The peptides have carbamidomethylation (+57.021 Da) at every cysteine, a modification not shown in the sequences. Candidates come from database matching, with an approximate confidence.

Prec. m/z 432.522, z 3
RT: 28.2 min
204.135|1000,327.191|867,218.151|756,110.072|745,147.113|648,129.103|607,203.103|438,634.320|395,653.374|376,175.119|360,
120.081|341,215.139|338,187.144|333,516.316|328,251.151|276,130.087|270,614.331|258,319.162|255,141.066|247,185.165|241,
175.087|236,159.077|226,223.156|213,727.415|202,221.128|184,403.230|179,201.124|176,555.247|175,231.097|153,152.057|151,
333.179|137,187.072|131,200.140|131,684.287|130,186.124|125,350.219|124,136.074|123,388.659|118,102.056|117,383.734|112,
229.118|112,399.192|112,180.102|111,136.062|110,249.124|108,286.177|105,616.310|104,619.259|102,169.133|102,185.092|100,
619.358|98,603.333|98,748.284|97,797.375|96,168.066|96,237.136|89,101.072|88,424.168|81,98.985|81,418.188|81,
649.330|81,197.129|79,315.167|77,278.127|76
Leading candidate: unassigned
Measured neutral mass: 1294.544 Da

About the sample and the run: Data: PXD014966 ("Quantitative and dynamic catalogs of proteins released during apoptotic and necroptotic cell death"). Taxonomy: Homo sapiens. Conditions of this sample: time: 1 h; method: label-free. The proteins had been digested by trypsin. The peptide ions were fragmented by HCD.